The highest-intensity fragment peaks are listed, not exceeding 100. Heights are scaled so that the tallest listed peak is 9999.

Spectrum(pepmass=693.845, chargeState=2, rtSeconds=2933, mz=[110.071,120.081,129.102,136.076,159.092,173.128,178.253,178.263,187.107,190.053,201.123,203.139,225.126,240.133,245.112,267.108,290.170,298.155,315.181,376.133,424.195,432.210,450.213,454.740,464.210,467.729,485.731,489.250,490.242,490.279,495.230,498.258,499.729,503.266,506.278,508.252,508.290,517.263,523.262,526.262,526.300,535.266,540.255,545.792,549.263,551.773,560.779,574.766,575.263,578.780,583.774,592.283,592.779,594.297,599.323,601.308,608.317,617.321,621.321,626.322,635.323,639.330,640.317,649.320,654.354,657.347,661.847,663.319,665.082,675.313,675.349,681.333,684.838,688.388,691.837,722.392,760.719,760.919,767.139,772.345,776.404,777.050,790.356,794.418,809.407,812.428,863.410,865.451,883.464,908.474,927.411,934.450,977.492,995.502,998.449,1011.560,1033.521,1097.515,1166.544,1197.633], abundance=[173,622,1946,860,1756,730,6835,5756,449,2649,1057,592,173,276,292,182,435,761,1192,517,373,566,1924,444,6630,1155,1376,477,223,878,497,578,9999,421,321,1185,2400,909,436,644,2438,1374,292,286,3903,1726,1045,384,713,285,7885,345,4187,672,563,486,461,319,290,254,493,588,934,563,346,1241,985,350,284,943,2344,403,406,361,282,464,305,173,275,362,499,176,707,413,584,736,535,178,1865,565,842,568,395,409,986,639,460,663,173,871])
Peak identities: imm(H) = 110.071, imm(W) = 159.092, int SI-CO = 173.128, int VS = 187.107, b1 = 190.053, int SI = 201.123, y2 = 203.139, y3 = 290.170, int WK = 315.181, b2 = 376.133, b8++ = 464.210, b9++ = 499.729, y11++ = 506.278, b10-H2O++ = 540.255, b10++ = 549.263, b4 = 575.263, b11-H2O++ = 583.774, b11++ = 592.779, y12++ = 599.323, b12-H2O++ = 640.317, b12++ = 649.320, y7 = 654.354, parent-CH4SO++ = 661.847, parent-H2O++ = 684.838, b7-H2O = 772.345, b7 = 790.356, y9-H2O = 794.418, y9 = 812.428, b8-CH4SO = 863.410, y10-H2O = 865.451, y10 = 883.464, b8 = 927.411, b9-CH4SO = 934.450, b9 = 998.449, y11 = 1011.560, b10-CH4SO = 1033.521, b10 = 1097.515, b11-H2O = 1166.544, y12 = 1197.633
Candidate sequences:
- [Acetyl]-M[Oxidation]WKASAGHAVSIA (firm)
PTMs: acetylation on the N-terminus and oxidation on M1 | Molecular formula: C61H95N17O18S | Matched intensity: 52% | Source protein: Src substrate cortactin (CTTN, Q14247) | Protein positions: 1-13 | Protein's organism: Homo sapiens | Order taken from the database: S5-A6

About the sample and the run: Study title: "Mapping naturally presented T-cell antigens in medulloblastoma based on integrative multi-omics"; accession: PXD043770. The analysed material came from Homo sapiens. Experimental condition: material: brain tumor tissue; clinical group: medulloblastoma; extract: HLA class II immunoprecipitation (Tü39 and L243). Keep in mind that nobody digested this sample with a protease before measuring it. MS/MS on Orbitrap Fusion Lumos, fragmentation by HCD.